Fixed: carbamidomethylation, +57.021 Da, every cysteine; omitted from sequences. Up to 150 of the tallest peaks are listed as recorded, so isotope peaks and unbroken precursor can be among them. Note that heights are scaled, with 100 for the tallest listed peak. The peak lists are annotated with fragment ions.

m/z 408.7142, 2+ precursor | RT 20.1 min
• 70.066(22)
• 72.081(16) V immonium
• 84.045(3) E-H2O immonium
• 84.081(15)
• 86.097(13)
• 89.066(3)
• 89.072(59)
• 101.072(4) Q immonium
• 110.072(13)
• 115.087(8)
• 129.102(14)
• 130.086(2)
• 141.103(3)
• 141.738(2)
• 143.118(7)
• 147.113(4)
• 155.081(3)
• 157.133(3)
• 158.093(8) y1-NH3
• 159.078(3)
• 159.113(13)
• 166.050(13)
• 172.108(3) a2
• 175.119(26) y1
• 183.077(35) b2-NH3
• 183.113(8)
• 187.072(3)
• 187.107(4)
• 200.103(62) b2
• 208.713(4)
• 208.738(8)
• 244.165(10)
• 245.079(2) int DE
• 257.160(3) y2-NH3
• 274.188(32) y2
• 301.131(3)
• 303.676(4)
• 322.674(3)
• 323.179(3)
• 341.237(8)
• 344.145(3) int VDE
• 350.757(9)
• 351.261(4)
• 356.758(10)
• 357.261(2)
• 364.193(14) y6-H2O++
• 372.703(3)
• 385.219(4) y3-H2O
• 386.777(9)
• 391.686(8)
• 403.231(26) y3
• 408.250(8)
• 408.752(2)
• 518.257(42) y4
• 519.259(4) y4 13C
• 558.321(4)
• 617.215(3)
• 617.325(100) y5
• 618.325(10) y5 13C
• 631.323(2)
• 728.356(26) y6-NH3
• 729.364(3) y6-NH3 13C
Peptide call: AQVDEVR
Match confidence: 99%
Modified residues: none
Molecular formula: C33H57N11O13
Monoisotopic mass: 815.4137 Da
Explained intensity: 57%
Bond coverage: 5 of 6
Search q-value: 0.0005
Observed mass: 815.414 Da
Residues whose order the peaks leave open: A1-Q2

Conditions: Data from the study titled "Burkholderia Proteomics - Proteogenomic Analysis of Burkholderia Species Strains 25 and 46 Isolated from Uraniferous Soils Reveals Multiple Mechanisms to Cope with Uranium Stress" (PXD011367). The origin of the sample is Burkholderia sp. H5.7(2011). Digestion was done with trypsin. What were the spectra measured on? Q Exactive.